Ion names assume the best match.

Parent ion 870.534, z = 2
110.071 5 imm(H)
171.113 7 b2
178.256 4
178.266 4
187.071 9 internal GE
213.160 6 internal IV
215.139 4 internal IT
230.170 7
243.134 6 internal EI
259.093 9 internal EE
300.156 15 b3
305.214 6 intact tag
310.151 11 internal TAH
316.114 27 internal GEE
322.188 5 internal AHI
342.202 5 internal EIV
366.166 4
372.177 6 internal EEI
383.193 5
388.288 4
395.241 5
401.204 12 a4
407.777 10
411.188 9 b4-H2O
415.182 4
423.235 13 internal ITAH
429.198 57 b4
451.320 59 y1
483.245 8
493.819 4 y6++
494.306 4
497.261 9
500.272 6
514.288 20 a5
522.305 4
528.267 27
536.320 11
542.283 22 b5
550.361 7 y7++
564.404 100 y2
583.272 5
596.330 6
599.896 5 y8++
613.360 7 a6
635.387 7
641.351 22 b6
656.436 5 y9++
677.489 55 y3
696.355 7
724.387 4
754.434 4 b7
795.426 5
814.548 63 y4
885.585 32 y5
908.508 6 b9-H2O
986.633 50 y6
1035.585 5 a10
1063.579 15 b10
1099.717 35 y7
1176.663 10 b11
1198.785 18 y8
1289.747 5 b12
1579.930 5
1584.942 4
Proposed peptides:
1. IGEEIVITAHILK(tmtpro) - 0.99
Modified residues: a TMTpro tag on K13
Formula: C74[13C]7H139N17[15N]2O22
Theoretical neutral mass: 1739.0518 Da
Matched intensity: 82%
Protein match: Acyl-coenzyme A thioesterase 13 (Acot13, Q9CQR4)
Location: 96-108
Precursor neutral mass: 1739.053 Da
Order not shown by the fragments: I1-G2

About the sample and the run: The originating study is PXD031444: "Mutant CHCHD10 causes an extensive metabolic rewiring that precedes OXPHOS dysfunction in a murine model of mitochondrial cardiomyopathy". Biological source: Mus musculus. Experimental condition: material: heart. The proteins had been digested by trypsin. Acquisition details: instrument Orbitrap Fusion Lumos, fragmentation HCD.